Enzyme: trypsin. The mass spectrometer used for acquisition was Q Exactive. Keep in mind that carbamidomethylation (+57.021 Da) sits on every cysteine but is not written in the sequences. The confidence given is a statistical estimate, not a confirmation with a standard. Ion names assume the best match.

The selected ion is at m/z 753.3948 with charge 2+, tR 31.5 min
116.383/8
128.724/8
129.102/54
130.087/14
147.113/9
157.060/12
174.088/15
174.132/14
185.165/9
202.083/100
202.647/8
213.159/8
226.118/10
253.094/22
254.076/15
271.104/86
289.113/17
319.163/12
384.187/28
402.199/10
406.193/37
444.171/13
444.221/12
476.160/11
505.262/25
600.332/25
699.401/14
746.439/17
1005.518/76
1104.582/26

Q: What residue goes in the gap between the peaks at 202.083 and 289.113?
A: gap=87.030; residue=serine (S); residue mass=87.032

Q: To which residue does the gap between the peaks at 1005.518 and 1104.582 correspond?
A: The match is valine (V): gap 99.064, residue mass 99.068.

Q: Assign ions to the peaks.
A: 147.113 -> y1 +K, 319.163 -> y3 +GD, 406.193 -> y4 +S, 505.262 -> y5 +V, 746.439 -> y7 +KI, 1005.518 -> y10 +SGD, 1104.582 -> y11 +V, 202.083 -> b2 +NS, 289.113 -> b3 +S, 402.199 -> b4 +L, 129.102 -> y1-H2O, 130.087 -> y1-NH3, 600.332 -> y6-H2O, 271.104 -> b3-H2O, 384.187 -> b4-H2O, 174.088 -> a2, 185.165 -> internal LV-CO, 213.159 -> internal LV

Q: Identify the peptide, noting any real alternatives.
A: NSSLVSGDKIVSGDK
Certainty: 99%
Not ruled out: nothing close

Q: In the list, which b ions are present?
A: b2, b3 and b4.

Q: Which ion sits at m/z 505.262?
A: What appears at m/z 505.262 is y5, namely the last 5 residues (VSGDK), charge 1+.

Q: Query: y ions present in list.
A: y1, y3, y4, y5, y7, y10 and y11.

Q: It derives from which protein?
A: Soluble ligand binding domain-containing protein (TPHV1_60118, A0A0B7H1M5, Treponema phagedenis), residues 294 to 308; it is shared, with other genes numbering 1.